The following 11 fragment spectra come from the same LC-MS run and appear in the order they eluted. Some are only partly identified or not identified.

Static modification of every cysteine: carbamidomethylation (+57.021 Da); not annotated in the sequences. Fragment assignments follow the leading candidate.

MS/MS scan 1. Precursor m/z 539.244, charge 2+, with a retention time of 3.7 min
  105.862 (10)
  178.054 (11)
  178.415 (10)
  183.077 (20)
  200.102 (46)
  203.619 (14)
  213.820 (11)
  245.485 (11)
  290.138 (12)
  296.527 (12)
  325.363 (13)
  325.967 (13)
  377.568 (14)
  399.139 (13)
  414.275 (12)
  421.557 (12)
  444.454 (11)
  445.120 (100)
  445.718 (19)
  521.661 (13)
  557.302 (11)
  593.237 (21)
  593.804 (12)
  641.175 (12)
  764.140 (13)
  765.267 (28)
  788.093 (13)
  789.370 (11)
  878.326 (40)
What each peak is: 593.237 is y5, 200.102 is b2 +AQ, 183.077 is b2-NH3
Top candidate: AQLGDERSDS (tentative)

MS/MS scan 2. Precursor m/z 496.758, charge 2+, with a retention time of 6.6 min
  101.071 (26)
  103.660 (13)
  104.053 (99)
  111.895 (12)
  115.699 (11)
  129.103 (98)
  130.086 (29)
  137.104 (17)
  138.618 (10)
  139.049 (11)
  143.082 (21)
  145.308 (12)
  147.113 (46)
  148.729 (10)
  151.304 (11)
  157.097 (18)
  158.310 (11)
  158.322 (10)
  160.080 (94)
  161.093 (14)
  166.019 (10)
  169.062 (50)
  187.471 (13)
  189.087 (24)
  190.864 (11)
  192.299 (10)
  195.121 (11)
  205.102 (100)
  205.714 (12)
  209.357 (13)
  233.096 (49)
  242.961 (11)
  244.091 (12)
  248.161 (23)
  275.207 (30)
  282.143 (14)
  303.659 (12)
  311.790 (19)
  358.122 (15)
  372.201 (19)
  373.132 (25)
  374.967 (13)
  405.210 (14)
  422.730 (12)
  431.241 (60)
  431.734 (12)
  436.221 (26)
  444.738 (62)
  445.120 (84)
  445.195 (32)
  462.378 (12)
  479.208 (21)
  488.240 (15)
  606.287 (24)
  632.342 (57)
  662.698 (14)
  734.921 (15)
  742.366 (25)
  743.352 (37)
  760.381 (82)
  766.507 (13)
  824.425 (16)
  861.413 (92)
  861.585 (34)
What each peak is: 147.113 is y1 +K, 275.207 is y2 +K, 431.241 is y7++, 233.096 is b2 +MT, 129.103 is y1-H2O, 130.086 is y1-NH3, 372.201 is y6-NH3++, 422.730 is y7-NH3++, 205.102 is a2, 488.240 is precursor-NH3++, 373.132 is int. QDE, 101.071 is imm Q, 104.053 is imm M, 431.734 is y7++ isotope
Top candidate: MTQDELKK (fairly confident)

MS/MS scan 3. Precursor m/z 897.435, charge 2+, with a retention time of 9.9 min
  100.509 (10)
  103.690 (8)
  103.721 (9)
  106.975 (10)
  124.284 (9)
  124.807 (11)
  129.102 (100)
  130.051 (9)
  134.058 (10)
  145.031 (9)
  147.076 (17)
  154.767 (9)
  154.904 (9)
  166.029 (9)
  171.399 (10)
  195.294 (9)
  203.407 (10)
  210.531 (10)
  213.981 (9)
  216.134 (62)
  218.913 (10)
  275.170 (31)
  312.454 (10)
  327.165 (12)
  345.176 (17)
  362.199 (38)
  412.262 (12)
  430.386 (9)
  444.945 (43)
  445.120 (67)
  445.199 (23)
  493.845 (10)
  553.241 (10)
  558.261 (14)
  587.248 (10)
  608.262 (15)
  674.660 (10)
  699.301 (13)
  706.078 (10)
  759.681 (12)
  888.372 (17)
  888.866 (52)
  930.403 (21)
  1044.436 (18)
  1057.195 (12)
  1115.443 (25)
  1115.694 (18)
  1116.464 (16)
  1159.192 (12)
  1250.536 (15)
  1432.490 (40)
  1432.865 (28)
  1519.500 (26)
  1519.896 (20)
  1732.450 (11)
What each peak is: 147.076 is y1 +Q, 275.170 is y2 +K, 362.199 is y3 +S, 412.262 is b4, 558.261 is b11++, 130.051 is y1-NH3, 345.176 is y3-NH3
Top candidate: ARAISSSQENASTESKQ (fairly confident)

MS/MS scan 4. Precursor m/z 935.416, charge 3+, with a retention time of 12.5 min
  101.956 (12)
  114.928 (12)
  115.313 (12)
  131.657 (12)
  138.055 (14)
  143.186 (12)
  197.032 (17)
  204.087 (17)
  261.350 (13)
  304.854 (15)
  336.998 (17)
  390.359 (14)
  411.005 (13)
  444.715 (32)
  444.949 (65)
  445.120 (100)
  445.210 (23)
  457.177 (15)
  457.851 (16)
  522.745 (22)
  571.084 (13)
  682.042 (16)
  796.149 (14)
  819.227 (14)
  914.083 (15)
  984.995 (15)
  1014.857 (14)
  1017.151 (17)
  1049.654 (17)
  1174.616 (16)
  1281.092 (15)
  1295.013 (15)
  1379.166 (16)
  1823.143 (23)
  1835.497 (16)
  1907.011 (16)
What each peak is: -
Top candidate: no reliable match

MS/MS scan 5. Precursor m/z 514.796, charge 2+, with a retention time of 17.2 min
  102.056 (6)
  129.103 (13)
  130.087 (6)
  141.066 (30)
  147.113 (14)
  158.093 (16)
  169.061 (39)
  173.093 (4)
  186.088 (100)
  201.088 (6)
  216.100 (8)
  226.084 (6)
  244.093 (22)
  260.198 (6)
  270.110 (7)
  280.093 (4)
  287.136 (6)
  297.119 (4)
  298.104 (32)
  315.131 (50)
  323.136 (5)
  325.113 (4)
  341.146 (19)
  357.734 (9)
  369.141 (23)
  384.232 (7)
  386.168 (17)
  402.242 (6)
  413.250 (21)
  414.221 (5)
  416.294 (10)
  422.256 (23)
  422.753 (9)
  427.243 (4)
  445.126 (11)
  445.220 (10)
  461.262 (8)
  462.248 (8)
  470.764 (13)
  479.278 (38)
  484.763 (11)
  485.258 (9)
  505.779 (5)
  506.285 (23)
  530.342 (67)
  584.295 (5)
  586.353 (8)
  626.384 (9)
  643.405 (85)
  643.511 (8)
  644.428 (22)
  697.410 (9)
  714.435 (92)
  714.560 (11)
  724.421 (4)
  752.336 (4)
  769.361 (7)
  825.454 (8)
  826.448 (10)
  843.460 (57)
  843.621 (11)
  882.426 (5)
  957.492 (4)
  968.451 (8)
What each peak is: 147.113 is y1 +K, 260.198 is y2 +L, 416.294 is y3 +R, 530.342 is y4 +N, 357.734 is y6++ +AI, 422.256 is y7++ +E, 479.278 is y8++ +N, 186.088 is b2 +AN, 315.131 is b3 +E, 386.168 is b4 +A, 129.103 is y1-H2O, 130.087 is y1-NH3, 413.250 is y7-H2O++, 470.764 is y8-NH3++, 169.061 is b2-NH3, 297.119 is b3-H2O, 298.104 is b3-NH3, 369.141 is b4-NH3, 158.093 is a2, 287.136 is a3, 506.285 is precursor-NH3++, 173.093 is int. EA-CO, 201.088 is int. EA, 216.100 is int. NE-CO, 226.084 is int. NE-H2O, 244.093 is int. NE, 384.232 is int. INR, 102.056 is imm E, 422.753 is y7++ isotope
Top candidate: ANEAINRLK (confident)

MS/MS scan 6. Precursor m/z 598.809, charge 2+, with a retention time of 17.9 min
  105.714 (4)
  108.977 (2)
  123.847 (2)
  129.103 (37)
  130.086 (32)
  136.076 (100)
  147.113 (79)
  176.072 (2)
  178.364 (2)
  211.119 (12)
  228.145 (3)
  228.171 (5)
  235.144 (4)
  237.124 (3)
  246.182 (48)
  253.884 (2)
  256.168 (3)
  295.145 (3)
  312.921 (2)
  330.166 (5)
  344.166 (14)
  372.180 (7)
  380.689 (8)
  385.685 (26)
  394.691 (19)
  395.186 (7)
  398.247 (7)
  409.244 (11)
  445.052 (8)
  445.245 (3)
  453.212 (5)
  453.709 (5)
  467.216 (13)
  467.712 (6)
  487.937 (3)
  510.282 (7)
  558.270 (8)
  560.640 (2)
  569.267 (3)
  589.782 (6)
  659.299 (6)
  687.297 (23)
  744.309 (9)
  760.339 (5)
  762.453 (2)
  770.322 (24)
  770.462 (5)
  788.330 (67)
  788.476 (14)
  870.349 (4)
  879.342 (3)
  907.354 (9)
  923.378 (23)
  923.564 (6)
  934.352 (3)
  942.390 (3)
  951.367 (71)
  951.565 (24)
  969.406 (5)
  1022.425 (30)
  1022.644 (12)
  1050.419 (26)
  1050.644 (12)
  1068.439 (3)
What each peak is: 147.113 is y1 +K, 246.182 is y2 +V, 409.244 is y3 +Y, 510.282 is y4 +T, 228.145 is b2 +AR, 398.247 is b4 +VA, 558.270 is b5 +C, 344.166 is b6++ +E, 394.691 is b7++ +T, 129.103 is y1-H2O, 130.086 is y1-NH3, 228.171 is y2-H2O, 211.119 is b2-NH3, 385.685 is b7-H2O++, 467.216 is b8-H2O++, 467.712 is b8-NH3++, 136.076 is imm Y, 395.186 is b7++ isotope
Top candidate: ARVACETYVK (confident)

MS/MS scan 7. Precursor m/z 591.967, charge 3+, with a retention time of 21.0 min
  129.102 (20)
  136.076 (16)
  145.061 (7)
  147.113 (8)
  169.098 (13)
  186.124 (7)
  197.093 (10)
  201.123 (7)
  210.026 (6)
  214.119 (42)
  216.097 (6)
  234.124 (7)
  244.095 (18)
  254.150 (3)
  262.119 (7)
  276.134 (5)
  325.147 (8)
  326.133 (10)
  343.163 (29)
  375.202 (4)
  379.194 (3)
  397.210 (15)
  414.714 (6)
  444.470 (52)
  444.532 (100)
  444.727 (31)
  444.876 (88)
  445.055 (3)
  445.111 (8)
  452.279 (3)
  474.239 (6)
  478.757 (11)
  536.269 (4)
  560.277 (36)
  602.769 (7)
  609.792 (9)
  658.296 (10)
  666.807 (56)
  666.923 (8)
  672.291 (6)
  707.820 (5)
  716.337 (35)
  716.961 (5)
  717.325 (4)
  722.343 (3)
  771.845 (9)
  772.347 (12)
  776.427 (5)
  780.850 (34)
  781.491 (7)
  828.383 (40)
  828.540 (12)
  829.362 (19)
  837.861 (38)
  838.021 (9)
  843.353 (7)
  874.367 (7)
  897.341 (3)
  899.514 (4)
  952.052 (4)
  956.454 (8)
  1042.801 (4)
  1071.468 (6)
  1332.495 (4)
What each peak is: 147.113 is y1 +K, 414.714 is y7++, 478.757 is y8++ +K, 536.269 is y9++ +D, 609.792 is y10++ +F, 666.807 is y11++ +N, 716.337 is y12++ +V, 780.850 is y13++ +E, 214.119 is b2 +VN, 343.163 is b3 +E, 129.102 is y1-H2O, 658.296 is y11-NH3++, 707.820 is y12-NH3++, 772.347 is y13-NH3++, 829.362 is y14-NH3++, 197.093 is b2-NH3, 325.147 is b3-H2O, 326.133 is b3-NH3, 186.124 is a2
Top candidate: VNEVNFDKPENARNK (fairly confident)

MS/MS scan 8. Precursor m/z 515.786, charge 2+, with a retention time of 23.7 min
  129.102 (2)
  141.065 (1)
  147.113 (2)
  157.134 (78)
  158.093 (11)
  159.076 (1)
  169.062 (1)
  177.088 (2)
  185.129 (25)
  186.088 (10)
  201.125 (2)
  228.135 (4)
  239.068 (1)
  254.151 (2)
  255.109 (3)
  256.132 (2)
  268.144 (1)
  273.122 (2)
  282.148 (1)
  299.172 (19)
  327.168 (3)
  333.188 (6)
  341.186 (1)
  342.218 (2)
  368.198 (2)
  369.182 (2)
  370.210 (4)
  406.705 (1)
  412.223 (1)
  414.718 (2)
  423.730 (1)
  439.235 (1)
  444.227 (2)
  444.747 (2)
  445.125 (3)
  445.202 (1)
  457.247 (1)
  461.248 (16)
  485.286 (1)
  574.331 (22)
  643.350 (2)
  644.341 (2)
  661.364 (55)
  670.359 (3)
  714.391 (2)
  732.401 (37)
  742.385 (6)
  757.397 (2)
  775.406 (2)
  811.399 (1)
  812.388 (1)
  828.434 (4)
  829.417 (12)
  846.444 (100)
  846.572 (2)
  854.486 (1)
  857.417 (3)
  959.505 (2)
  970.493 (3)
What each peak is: 177.088 is y2 +SA, 333.188 is y3 +R, 461.248 is y4 +Q, 574.331 is y5 +L, 661.364 is y6 +S, 732.401 is y7 +A, 846.444 is y8 +N, 423.730 is y8++, 185.129 is b2 +AI, 299.172 is b3 +N, 370.210 is b4 +A, 854.486 is b8, 159.076 is y2-H2O, 643.350 is y6-H2O, 644.341 is y6-NH3, 714.391 is y7-H2O, 828.434 is y8-H2O, 829.417 is y8-NH3, 414.718 is y8-H2O++, 282.148 is b3-NH3, 439.235 is b5-H2O, 157.134 is a2, 342.218 is a4, 158.093 is int. NA-CO, 186.088 is int. NA, 201.125 is int. SL, 228.135 is int. IN, 255.109 is int. NAS-H2O, 273.122 is int. NAS, 485.286 is int. SLQR
Top candidate: AINASLQRSA (confident)

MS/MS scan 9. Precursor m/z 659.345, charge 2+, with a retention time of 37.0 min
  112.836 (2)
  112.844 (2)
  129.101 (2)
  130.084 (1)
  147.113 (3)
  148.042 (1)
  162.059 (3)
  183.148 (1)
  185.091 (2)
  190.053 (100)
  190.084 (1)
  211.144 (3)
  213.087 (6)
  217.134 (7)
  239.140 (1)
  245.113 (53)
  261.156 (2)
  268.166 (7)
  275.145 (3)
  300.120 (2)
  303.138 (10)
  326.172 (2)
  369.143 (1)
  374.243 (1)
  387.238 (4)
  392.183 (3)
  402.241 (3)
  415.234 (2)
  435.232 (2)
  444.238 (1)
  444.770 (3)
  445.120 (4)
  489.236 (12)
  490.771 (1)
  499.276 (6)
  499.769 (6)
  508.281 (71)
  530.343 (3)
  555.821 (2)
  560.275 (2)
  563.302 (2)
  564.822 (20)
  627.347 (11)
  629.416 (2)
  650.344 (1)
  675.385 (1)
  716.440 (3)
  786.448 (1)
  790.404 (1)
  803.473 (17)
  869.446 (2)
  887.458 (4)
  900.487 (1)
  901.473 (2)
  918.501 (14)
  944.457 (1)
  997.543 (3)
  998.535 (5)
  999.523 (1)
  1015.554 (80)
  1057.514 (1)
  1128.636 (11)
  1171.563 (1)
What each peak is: 147.113 is y1 +K, 261.156 is y2 +N, 374.243 is y3 +L, 530.343 is y4 +R, 629.416 is y5 +V, 716.440 is y6 +S, 803.473 is y7 +S, 402.241 is y7++, 918.501 is y8 +D, 1015.554 is y9 +P, 508.281 is y9++, 1128.636 is y10 +L, 564.822 is y10++, 190.053 is b1 +[Acetyl]-M[Oxidation], 303.138 is b2 +L, 944.457 is b8, 129.101 is y1-H2O, 130.084 is y1-NH3, 786.448 is y7-NH3, 900.487 is y8-H2O, 901.473 is y8-NH3, 997.543 is y9-H2O, 998.535 is y9-NH3, 499.276 is y9-H2O++, 499.769 is y9-NH3++, 555.821 is y10-H2O++, 239.140 is b2-CH4SO, 162.059 is a1, 275.145 is a2, 627.347 is precursor-CH4SO++, 650.344 is precursor-H2O++, 183.148 is int. LP-CO, 185.091 is int. PD-CO, 211.144 is int. LP, 213.087 is int. PD, 300.120 is int. PDS, 326.172 is int. LPD, 999.523 is y9-NH3 isotope
Top candidate: [Acetyl]-M[Oxidation]LPDSSVRLNK (confident)

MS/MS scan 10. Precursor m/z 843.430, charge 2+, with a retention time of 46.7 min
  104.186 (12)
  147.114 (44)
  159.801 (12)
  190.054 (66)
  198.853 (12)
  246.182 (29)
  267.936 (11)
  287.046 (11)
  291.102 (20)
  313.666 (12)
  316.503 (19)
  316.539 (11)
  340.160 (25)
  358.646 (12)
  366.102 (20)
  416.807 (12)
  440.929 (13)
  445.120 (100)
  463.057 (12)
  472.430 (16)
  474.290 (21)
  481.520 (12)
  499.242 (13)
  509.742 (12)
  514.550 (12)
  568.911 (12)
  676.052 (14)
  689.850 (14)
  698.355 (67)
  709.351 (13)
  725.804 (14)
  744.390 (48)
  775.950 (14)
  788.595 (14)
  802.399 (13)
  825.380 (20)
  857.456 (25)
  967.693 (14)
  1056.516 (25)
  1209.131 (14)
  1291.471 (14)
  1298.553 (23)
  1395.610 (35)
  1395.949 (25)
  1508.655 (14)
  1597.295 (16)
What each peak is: 147.114 is y1 +K, 246.182 is y2 +V, 474.290 is y4 +DL, 190.054 is b1 +[Acetyl]-M[Oxidation], 291.102 is b2 +T
Top candidate: [Acetyl]-M[Oxidation]TPGGQAQIGNVDLVK (fairly confident)

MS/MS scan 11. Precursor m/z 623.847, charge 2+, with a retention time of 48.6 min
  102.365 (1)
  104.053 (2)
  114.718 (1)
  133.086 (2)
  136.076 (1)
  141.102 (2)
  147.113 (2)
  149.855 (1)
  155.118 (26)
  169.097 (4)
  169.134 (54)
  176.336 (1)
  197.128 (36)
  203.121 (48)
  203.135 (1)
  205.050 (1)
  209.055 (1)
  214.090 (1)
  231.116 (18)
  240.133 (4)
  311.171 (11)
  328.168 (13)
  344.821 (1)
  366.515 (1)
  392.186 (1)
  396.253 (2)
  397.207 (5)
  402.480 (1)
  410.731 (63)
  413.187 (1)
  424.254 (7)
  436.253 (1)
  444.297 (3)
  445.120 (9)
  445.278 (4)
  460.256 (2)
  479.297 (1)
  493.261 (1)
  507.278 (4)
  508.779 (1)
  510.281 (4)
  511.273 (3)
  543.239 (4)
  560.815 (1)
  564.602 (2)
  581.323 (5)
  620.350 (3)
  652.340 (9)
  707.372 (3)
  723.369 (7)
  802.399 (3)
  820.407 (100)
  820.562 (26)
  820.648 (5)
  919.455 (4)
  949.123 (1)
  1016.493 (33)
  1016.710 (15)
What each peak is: 147.113 is y1 +K, 397.207 is y3 +SY, 510.281 is y4 +L, 581.323 is y5 +A, 410.731 is y8++ +PAA, 460.256 is y9++ +V, 231.116 is b2 +VM, 328.168 is b3 +P, 493.261 is y4-NH3, 203.121 is a2, 240.133 is int. PAA, 311.171 is int. PAAA, 424.254 is int. PAAAL, 436.253 is int. PVPAA, 104.053 is imm M, 136.076 is imm Y
Top candidate: VMPVPAAALSYK (confident)

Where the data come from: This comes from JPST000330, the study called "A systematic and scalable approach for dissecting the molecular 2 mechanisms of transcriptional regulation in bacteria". Sampled organism(s): Escherichia coli. The study combines massively parallel reporter assays, DNA affinity chromatography with SILAC mass spectrometry, and information-theoretic modelling to dissect bacterial promoters in Escherichia coli. Promoter DNA regions, such as those of dgoR and purT, are used as baits to identify the transcription factors that bind them, with scrambled DNA as a control. For digestion, trypsin was used. The peptide ions were fragmented by HCD; the mass spectrometer was LTQ Orbitrap Elite.